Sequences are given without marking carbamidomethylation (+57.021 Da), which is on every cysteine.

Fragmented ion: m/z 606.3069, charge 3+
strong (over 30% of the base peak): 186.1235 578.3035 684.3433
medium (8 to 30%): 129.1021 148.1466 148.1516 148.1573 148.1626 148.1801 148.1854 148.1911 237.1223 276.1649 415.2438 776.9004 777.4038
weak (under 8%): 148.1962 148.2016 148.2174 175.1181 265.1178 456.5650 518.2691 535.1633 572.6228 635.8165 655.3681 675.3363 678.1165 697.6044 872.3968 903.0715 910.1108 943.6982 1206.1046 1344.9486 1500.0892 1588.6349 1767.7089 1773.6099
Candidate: TYGKPDGPGDAWRAVAR
Confidence: probable, 90%
Could also be: nothing close
Monoisotopic mass: 1815.9016 Da
Error: -1.5 ppm
Intensity explained: 62%
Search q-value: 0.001
Source protein: Kinesin-like protein KIF1C (KIF1C, O43896)
Protein positions: 785-801
Stretches of unproven order: G3-K4, G7-D10, A11-A16
Assigned peaks: 175.1181 y1, 186.1235 int(GK), 237.1223 a2, 265.1178 b2, 415.2438 y7²⁺, 518.2691 y15³⁺, 572.6228 y16³⁺, 578.3035 y11²⁺, 635.8165 y12²⁺, 675.3363 y13-H2O²⁺, 684.3433 y13²⁺, 776.9004 y15²⁺, 777.4038 y15²⁺ 13C

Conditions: The sample comes from Homo sapiens. Crosslinking mass spectrometry of purified recombinant human KIF1C-GFP to probe intramolecular autoinhibitory contacts between motor domain and stalk. KIF1C was crosslinked alone at physiological salt, alone at high salt, or together with the PTPN21 FERM domain, using BS3 or EDC crosslinkers. Sample conditions: material: purified recombinant KIF1C-GFP; treatment: none (KIF1C alone); salt: 150 mM NaCl. Digestion protease: trypsin. Tandem mass spectra were obtained on Orbitrap Fusion.